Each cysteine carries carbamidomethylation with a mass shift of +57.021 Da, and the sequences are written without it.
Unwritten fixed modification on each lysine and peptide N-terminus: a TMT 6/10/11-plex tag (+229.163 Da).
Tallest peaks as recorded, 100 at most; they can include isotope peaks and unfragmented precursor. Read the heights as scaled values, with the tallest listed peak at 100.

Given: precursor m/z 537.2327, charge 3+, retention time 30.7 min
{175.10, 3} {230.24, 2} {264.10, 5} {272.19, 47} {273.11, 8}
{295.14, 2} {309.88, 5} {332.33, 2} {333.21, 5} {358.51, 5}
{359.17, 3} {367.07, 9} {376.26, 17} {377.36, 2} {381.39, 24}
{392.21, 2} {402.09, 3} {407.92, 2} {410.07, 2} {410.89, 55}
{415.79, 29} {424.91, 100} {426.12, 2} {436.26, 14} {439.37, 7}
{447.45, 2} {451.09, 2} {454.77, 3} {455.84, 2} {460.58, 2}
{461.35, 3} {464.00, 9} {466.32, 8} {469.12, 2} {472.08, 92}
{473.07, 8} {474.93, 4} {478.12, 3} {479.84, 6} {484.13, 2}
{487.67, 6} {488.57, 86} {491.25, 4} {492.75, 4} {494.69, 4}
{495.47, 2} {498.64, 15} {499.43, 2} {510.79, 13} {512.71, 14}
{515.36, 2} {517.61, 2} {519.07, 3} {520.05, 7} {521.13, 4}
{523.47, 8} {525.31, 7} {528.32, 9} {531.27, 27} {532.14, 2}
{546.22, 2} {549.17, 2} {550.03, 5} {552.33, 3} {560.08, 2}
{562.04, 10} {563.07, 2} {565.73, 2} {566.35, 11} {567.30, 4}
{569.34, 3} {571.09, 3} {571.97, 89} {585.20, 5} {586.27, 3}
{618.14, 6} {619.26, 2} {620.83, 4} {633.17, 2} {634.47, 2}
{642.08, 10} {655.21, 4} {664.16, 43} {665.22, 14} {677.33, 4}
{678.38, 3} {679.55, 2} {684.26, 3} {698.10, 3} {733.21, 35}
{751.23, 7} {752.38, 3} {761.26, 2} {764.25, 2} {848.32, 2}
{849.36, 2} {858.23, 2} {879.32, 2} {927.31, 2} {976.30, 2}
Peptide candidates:
1. EEPPS(ph)PPQS(ph)PR, probability 0.99
Mods: phosphorylation on S5 and phosphorylation on S9 | Formula: C60[13C]4H103N16[15N]O27P2 | Calculated monoisotopic mass: 1608.6789 Da | Bond coverage: 7 of 10 | Precursor neutral mass: 1608.676 Da | Residues whose order the peaks leave open: P4-S5, P7-S9
Ions assigned:
  175.10 y_1
  272.19 y_2
  664.16 y_5
  381.39 y_6^2
  562.04 y_9^2
  359.17 b_1
  585.20 b_3
  566.35 y_5-H3PO4
  415.79 y_7-H3PO4^2
  512.71 y_9-H3PO4^2
  376.26 b_5-H3PO4^2
  620.83 b_9-H3PO4^2
  424.91 b_6-H3PO4^2 or b_5^2
  531.27 p-H2O^3
  665.22 y_5 iso1

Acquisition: Sample origin: Homo sapiens. Conditions of this sample: strain: HEK293T; material: cells; extract: phosphopeptide enrichment (Fe-NTA); fraction: 1. enzyme=trypsin. Fragmentation was carried out by CID, with Orbitrap Fusion Lumos as the instrument. Fragments were measured at unit resolution, so match them within 0.5 m/z.